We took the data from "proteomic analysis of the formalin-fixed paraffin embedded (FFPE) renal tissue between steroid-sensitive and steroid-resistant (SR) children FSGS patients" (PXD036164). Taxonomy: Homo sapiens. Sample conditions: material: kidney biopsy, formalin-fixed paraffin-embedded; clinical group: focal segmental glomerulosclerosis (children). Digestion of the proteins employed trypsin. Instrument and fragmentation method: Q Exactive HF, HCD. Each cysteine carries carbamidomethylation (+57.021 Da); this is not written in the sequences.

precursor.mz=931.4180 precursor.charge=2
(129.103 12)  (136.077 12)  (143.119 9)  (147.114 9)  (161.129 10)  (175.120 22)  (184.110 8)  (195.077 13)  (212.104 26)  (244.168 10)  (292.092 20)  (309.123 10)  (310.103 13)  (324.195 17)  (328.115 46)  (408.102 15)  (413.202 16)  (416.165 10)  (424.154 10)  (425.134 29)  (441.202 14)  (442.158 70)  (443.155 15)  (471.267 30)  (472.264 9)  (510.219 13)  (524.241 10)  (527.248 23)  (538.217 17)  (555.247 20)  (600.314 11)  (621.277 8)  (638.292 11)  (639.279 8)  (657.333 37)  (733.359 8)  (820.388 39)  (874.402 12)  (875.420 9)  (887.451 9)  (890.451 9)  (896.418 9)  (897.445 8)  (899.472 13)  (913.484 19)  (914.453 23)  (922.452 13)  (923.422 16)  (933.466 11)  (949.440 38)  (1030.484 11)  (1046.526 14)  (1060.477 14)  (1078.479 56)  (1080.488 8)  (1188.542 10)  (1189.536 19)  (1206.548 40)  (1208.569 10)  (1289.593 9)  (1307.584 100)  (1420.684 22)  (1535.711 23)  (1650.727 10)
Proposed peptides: no confident match
Precursor neutral mass: 1860.821 Da